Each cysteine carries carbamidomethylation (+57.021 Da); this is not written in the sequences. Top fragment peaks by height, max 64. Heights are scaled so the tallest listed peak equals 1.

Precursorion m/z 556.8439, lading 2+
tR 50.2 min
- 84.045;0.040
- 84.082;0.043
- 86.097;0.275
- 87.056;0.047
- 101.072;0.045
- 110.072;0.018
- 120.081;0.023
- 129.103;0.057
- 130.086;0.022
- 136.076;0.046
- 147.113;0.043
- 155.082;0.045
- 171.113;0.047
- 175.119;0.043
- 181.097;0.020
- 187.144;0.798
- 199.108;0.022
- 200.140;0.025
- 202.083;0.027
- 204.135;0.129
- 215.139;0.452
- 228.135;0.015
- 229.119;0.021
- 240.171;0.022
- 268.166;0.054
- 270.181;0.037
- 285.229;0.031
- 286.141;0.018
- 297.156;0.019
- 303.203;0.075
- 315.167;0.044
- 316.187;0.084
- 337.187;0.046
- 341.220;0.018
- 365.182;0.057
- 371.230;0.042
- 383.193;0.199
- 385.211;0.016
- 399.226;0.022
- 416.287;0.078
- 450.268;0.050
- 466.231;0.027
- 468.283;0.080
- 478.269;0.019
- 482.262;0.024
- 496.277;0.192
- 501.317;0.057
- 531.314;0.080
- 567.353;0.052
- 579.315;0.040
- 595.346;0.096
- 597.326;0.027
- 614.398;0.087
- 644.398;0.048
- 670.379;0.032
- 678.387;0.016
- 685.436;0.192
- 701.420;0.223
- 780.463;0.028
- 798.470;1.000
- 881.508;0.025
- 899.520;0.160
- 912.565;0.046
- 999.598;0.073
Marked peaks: [(175.12, "y1"), (501.32, "y4"), (614.40, "y5"), (685.44, "y6"), (912.57, "y8"), (999.60, "y9"), (315.17, "b3"), (297.16, "b3-H2O"), (482.26, "b5-NH3"), (595.35, "b6-NH3"), (86.10, "imm L/I"), (87.06, "imm N")]
Putative peptide: ISNLAIINVR
Est. probability: 0.99
Modified residues: none
Calculated mass: 1111.6713 Da
Mass error: +1.7 ppm
Explained intensity: 17%
Bond coverage: 7 of 9
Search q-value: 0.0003
Observed mass: 1111.673 Da
Looks chimeric with: TLTPGIDLVGK, charge 2, m/z 557.33; its peaks: y1 147.11, y2 204.14, b2 215.14, y3 303.20, b3 316.19, y4 416.29, y5 531.31, y6 644.40, y7 701.42, y8 798.47, y9 899.52

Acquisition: The sample: organism: Treponema phagedenis; material: cell pellet. Cleavage enzyme: trypsin. The measurements were made on Q Exactive.